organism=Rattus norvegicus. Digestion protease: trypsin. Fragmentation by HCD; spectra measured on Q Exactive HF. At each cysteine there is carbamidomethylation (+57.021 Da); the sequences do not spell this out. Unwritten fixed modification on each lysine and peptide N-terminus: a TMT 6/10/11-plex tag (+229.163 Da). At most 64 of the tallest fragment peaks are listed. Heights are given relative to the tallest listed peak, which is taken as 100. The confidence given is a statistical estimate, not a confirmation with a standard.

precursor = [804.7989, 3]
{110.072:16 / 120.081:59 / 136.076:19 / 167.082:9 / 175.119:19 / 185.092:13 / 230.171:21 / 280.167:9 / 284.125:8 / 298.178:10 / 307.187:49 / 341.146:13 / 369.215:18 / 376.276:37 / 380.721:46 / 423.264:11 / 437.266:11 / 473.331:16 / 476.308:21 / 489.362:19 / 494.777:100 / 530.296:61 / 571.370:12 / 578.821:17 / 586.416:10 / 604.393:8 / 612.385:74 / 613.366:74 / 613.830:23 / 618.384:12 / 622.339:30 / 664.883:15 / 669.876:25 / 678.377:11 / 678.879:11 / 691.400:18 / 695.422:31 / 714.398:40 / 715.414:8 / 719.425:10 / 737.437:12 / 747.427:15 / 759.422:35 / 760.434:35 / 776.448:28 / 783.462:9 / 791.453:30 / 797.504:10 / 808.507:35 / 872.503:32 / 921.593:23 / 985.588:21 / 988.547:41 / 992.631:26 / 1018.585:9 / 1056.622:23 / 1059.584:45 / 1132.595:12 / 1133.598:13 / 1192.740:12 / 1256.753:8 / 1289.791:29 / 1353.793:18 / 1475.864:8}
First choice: FVHFIDAPSLALIM(ox)PIVQR
Assignment confidence: confident
Mods: oxidation on M14
Molecular formula: C111[13C]4H183N26[15N]O27S
Precursor mass error: +6.1 ppm
Matched intensity: 75%
Cleavages seen: 14 of 18
Observed mass: 2411.375 Da
Order taken from the database: F1-V2, P15-Q18
Interpreted peaks: 110.072 is imm(H); 120.081 is imm(F); 167.082 is int PS-H2O; 175.119 is y1; 185.092 is int PS; 230.171 is tag ion; 284.125 is int DAP; 298.178 is b3-H2O²⁺; 307.187 is b3²⁺; 369.215 is int APSL; 380.721 is b4²⁺; 437.266 is b5²⁺; 476.308 is b2; 494.777 is b6²⁺; 530.296 is b7²⁺; 578.821 is b8²⁺; 612.385 is y5; 613.366 is b3; 622.339 is b9²⁺; 669.876 is b10-H2O²⁺; 678.879 is b10²⁺; 695.422 is y6-CH4SO; 714.398 is b11²⁺; 759.422 is y6; 760.434 is b4; 783.462 is precursor-CH4SO³⁺; 808.507 is y7-CH4SO; 872.503 is y7; 921.593 is y8-CH4SO; 985.588 is y8; 988.547 is b6; 992.631 is y9-CH4SO; 1056.622 is y9; 1059.584 is b7; 1192.740 is y11-CH4SO; 1289.791 is y12-CH4SO; 1353.793 is y12; 1475.864 is y14-CH4SO